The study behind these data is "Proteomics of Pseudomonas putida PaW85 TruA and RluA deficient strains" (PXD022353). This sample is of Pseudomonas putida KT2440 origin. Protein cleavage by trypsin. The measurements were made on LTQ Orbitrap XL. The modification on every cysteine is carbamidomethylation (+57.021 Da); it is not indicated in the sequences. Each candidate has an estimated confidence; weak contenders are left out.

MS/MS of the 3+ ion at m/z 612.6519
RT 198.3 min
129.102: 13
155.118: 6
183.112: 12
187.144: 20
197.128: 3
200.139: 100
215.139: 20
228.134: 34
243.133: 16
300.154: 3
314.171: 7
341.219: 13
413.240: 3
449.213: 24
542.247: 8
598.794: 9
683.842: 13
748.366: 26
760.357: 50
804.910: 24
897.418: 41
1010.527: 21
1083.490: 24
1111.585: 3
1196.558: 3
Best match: NLLEAVLWHGGEAEAAR, high
PTMs: none
Elemental formula: C81H126N24O25
Theoretical neutral mass: 1834.9326 Da
Mass error: +0.7 ppm
Explained intensity: 84%
Bonds covered: 7 of 16
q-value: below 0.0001
Species: Pseudomonas putida
Stretches of unproven order: N1-L2, A5-V6, G10-R17
Peak labels:
ion	m/z
a2	200.139
int(LE-CO)	215.139
b2	228.134
int(LE)	243.133
int(EAV)	300.154
int(LEA)	314.171
b3	341.219
int(LEAV)	413.240
y9++	449.213
y10++	542.247
y11++	598.794
y13++	683.842
y14++	748.366
y8	760.357
y15++	804.910
y9	897.418
y10	1083.490
y11	1196.558